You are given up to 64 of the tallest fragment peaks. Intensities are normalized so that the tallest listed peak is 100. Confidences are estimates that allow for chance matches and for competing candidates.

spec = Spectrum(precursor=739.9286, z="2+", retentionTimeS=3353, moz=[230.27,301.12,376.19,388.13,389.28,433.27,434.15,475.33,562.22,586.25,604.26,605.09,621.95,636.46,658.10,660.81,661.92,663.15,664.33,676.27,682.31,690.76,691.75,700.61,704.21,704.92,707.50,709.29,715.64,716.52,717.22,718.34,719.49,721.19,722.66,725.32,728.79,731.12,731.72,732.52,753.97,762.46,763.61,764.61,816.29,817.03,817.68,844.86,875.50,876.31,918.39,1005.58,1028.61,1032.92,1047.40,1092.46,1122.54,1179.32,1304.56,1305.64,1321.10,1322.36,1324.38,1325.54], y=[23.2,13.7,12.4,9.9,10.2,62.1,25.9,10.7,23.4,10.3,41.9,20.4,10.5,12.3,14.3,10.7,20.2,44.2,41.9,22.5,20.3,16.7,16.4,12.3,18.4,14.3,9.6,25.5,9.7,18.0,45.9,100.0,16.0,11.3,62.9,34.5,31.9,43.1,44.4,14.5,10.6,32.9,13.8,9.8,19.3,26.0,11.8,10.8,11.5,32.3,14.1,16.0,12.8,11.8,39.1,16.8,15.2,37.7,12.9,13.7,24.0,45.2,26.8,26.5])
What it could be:
* [+229.1629]-ASSEIVTEGK[+229.1629] [99%]
Mods: a TMT 6/10/11-plex tag on the N-terminus and a TMT 6/10/11-plex tag on K10
Chemical formula: C58[13C]8H113N13[15N]2O22
Precursor error: +2.2 ppm
Explained intensity: 32%
Bond coverage: 9 of 9
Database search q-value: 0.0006
Protein: Sentrin-specific protease 7 (Senp7, Q8BUH8)
Protein positions: 11-20
Species: Mus musculus
Annotated peaks: [(433.27, "y2"), (717.22, "b5"), (731.72, "p-NH3^2+"), (663.15, "y4"), (731.12, "p-H2O^2+"), (604.26, "b4"), (762.46, "y5"), (562.22, "y3"), (605.09, "b4 13C"), (816.29, "b6"), (763.61, "y5 13C"), (301.12, "b1"), (1028.61, "b8-H2O"), (376.19, "y1"), (875.50, "y6"), (475.33, "b3"), (586.25, "b4-H2O"), (388.13, "b2")]

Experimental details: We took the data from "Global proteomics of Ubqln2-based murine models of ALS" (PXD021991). The study covers Homo sapiens and Mus musculus. Cleaved with trypsin. Fragmentation method: CID. Low-resolution MS/MS; allow 0.5 m/z on fragment masses.